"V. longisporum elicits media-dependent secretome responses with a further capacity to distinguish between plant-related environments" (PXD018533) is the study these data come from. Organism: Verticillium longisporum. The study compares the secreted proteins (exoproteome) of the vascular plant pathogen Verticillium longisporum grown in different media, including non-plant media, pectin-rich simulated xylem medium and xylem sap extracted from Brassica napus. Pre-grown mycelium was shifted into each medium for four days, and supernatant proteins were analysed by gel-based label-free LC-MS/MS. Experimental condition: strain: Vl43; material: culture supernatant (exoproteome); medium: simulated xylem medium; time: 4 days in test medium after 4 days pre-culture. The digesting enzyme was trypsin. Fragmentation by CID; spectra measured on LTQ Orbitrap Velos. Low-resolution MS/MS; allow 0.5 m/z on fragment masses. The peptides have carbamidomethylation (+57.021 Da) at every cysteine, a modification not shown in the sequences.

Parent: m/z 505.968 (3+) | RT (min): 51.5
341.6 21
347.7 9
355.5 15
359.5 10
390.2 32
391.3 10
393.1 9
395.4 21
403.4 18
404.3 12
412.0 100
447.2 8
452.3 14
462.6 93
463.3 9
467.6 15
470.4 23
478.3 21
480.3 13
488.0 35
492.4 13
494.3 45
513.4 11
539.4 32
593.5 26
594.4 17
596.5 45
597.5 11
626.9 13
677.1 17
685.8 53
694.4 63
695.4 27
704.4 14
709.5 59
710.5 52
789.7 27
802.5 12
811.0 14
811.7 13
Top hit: ARPVDGLLTFSIVK (99%)
Chemical formula: C70H118N18O19
Bond coverage: 6 of 13
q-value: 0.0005
Precursor neutral mass: 1514.882 Da
Order not shown by the fragments: A1-D5, G6-L7, F10-S11, I12-V13
Peak assignments: {"b8 2+": 412.0, "b9 2+": 462.6, "y6": 694.4, "b7": 709.5, "b13 2+": 685.8, "y11 2+ or b6": 596.5, "b5": 539.4, "y6 isotope": 695.4, "y5": 593.5, "b7 2+": 355.5, "y3": 359.5}